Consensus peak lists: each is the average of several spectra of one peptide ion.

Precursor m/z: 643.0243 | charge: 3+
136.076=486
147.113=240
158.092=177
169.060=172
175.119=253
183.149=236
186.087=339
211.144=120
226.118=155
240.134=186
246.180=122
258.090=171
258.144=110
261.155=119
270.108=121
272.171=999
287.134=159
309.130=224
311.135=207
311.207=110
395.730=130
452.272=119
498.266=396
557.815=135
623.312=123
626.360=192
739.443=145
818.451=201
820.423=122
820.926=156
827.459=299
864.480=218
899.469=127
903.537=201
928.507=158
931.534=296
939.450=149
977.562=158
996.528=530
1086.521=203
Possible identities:
1) KRDGVVYLPC[Carbamidomethyl]IKPEPR [0.99]
Chemical formula: C86H143N25O23S | Theoretical neutral mass: 1926.0509 Da | Intensity explained: 52% | Source protein: DNA-binding transcriptional dual regulator OxyR (oxyR, P0ACQ4) | Residues: 250-265 | Order not shown by the fragments: K1-Y7, P13-E14
Fragment matches:
272.17 → y2
996.53 → y8
136.08 → Imm-Y
498.27 → y4
931.53 → b8
175.12 → y1
183.15 → internal LP-CO
818.45 → b7
903.54 → a8
626.36 → y5
158.09 → y1-NH3
258.09 → internal PC[Carbamidomethyl]
739.44 → y6
899.47 → y7
211.14 → internal LP

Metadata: Sampled organism(s): Escherichia coli. The data were collected using HCD fragmentation.